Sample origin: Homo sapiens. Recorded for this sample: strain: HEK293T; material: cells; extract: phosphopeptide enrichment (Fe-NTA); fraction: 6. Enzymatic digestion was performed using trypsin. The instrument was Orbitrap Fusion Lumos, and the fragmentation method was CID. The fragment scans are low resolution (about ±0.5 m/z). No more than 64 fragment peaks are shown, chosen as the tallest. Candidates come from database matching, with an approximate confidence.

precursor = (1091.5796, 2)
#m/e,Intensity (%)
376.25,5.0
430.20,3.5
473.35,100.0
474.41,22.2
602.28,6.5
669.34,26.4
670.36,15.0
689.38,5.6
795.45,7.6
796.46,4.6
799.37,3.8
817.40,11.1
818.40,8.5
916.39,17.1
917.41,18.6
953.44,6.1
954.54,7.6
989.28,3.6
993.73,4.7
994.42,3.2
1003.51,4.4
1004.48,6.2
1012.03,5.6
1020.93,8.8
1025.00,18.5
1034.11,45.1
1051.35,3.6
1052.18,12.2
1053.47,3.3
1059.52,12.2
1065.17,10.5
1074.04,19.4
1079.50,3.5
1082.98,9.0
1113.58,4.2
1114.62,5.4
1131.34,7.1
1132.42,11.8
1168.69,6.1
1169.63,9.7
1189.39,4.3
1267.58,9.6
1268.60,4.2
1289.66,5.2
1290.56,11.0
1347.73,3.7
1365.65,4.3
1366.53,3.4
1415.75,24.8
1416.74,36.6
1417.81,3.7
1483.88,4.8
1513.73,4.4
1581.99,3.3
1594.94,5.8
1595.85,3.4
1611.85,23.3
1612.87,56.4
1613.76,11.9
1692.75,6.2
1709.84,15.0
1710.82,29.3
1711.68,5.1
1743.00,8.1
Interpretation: (+229.16)-ISTASQVSQGTGS(+79.97)PVPK(+229.16)
Confidence in the match: 0.99
Mods: a TMT 6/10/11-plex tag on the N-terminus, phosphorylation on S13 and a TMT 6/10/11-plex tag on K17
Formula: C85[13C]8H159N22[15N]2O33P
Monoisotopic mass: 2181.1448 Da
Share of listed intensity explained: 47%
Protein's organism: Homo sapiens
Observed mass: 2181.145 Da
Order taken from the database: I1-S2, T3-A4, G12-S13, P14-V15
Matched peaks: 376.25 y1 | 473.35 y2 | 669.34 y4 | 994.42 y7 | 1051.35 y8 | 1365.65 y11 | 430.20 b2 | 602.28 b4 | 689.38 b5 | 817.40 b6 | 916.39 b7 | 1003.51 b8 | 1289.66 b11 | 1513.73 b13 | 1709.84 b15 | 795.45 y6-H3PO4 | 953.44 y8-H3PO4 | 1168.69 y10-H3PO4 | 1267.58 y11-H3PO4 | 1347.73 y11-H2O | 799.37 b6-H2O | 1113.58 b9-H2O | 1114.62 b9-NH3 | 1415.75 b13-H3PO4 | 1611.85 b15-H3PO4 | 1692.75 b15-NH3 | 474.41 y2 M+1 | 670.36 y4 M+1 | 796.46 y6-H3PO4 M+1 | 1268.60 y11-H3PO4 M+1 | 1366.53 y11 M+1